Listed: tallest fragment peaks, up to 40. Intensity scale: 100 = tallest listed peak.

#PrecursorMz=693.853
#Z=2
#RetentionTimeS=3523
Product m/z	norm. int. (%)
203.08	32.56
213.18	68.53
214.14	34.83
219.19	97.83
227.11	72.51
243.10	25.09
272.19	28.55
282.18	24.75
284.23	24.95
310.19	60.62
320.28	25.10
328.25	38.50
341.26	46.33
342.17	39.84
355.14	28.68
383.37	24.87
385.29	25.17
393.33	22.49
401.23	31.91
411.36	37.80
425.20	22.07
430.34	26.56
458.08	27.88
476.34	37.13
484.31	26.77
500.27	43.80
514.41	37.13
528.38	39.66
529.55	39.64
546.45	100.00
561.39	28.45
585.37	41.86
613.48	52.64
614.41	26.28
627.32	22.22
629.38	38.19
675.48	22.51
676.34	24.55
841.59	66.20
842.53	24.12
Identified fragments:
219.19,y2
320.28,y3
546.45,y5
213.18,b2
514.41,b5
613.48,b6
841.59,b8
614.41,b6 isotope
842.53,b8 isotope
First choice: VLEDGVLDPETTV
Estimated confidence: 98%
Chemical formula: C60H99N13O24; Calculated mass: 1385.6926 Da; Share of listed intensity explained: 32%; Backbone bonds with an ion: 6 of 12; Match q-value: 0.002; Precursor neutral mass: 1385.691 Da; Stretches of unproven order: V1-L2, E3-G5, L7-D8, P9-E10, T12-V13

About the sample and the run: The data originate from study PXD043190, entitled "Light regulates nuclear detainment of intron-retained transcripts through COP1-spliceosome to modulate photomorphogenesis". Taxonomy: Arabidopsis thaliana. Sample details: genotype: DCS4 overexpression (Flag tag); treatment: immunoprecipitation bait DCS4 (Flag tag). Cleaved with trypsin. The mass spectrometer used was Orbitrap Fusion, with HCD as the fragmentation method. Fragment m/z values are accurate only to about 0.5.